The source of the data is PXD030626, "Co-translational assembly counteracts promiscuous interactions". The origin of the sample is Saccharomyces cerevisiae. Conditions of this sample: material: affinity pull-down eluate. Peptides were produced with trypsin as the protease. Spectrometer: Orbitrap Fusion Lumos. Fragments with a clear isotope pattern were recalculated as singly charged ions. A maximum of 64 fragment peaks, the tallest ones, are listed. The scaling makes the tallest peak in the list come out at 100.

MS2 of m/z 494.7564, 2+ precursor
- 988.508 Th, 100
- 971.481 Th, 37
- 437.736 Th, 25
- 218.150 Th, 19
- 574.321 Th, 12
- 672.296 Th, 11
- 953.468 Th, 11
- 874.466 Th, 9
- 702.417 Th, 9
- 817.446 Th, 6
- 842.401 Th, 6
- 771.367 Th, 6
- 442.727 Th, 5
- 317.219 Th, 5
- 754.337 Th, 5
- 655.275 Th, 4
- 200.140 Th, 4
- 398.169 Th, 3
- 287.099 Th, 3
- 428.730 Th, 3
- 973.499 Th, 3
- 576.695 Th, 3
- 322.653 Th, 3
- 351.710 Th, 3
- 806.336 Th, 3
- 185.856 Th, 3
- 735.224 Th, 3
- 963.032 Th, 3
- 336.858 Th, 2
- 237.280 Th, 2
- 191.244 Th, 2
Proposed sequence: NGDKEQVAK
Confidence in the match: confident, 99%
Close rivals: none
PTMs: none; Formula: C40H69N13O16; Calculated monoisotopic mass: 987.4985 Da; Precursor error: -0.3 ppm; Explained intensity: 75%; From protein: Glutamate--tRNA ligase, cytoplasmic (GUS1, P46655); Protein positions: 69-77; Protein's organism: Saccharomyces cerevisiae; Neutral mass: 987.498 Da; Specificity: one end was not made by the enzyme
Interpreted peaks: [(218.150, "y2"), (317.219, "y3"), (574.321, "y5"), (702.417, "y6"), (351.710, "y6(2+)"), (817.446, "y7"), (874.466, "y8"), (437.736, "y8(2+)"), (287.099, "b3"), (672.296, "b6"), (771.367, "b7"), (842.401, "b8"), (200.140, "y2-H2O"), (428.730, "y8-H2O(2+)"), (398.169, "b4-NH3"), (655.275, "b6-NH3"), (754.337, "b7-NH3"), (988.508, "precursor")]